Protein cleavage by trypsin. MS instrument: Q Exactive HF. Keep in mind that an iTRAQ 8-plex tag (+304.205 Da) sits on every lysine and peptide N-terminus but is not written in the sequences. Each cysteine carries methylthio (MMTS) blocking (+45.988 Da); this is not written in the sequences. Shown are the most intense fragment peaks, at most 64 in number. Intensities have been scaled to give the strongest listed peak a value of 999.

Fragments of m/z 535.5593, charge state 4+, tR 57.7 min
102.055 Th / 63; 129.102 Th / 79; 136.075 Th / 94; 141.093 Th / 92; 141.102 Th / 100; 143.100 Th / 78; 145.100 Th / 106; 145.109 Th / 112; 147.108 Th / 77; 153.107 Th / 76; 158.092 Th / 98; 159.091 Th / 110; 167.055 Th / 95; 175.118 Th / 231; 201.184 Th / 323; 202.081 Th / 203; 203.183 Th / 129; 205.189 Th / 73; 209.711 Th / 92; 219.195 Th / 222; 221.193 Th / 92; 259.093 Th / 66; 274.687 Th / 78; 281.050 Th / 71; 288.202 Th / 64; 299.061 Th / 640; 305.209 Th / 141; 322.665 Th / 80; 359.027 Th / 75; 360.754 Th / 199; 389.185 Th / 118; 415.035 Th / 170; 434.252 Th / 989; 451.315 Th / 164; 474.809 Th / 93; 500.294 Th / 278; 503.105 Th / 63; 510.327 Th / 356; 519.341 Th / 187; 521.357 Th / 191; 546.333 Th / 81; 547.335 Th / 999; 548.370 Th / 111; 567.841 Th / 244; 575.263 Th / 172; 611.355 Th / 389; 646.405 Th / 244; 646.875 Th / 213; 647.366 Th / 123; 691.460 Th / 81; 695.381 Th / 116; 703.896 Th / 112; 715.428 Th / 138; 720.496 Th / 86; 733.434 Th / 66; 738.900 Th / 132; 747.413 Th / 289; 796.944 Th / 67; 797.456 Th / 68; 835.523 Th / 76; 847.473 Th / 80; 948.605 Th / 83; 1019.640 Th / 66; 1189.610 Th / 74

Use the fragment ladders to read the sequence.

Precursor (4+) at m/z 535.5593: neutral mass 2138.208 Da.

y series from the C-terminal end, starting value H2O + H+ (19.018):
y1 175.118: +156.100 = R
y2 288.202: +113.084 = L/I
y3 720.496: +432.294 = K(+304.21)
y4 835.523: +115.027 = D
y5 948.605: +113.082 = L/I
y6 1019.640: +71.035 = A
Last y ion to whole peptide (MH+): 1119.58 = a gap, left open

For the b series, read from the N-terminus and start from a proton (1.007):
b1 434.252: +433.245 = E with the terminal +304.21
b2 547.335: +113.083 = L/I
b3 646.405: +99.070 = V
b4 733.434: +87.029 = S
b5 847.473: +114.039 = N

Joining the ladders at b 847.473 and y 1019.640: 273.11 = a gap consistent with S + W

These singly charged ions give only part of the sequence: ELVSN[273.11]ALDKLR. L stands for leucine or isoleucine, which have the same mass.

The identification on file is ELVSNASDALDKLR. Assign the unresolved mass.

273.11 = ASD (calculated 273.096)
Total: 2138.216 Da calculated, 2138.208 Da from the precursor.

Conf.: near certain
Peak identities: 102.055: immonium E, 158.092: y1-NH3, 175.118: y1, 202.081: internal SN, 288.202: y2, 305.209: cleaved tag, 360.754: y3++, 434.252: b1, 474.809: y5++, 510.327: y6++, 519.341: a2, 547.335: b2, 567.841: y7++, 611.355: y8++, 646.405: b3, 646.875: y9++, 695.381: y10-NH3++, 703.896: y10++, 715.428: b4-H2O, 720.496: y3, 733.434: b4, 738.900: y11-NH3++, 747.413: y11++, 796.944: y12++, 835.523: y4, 847.473: b5, 948.605: y5, 1019.640: y6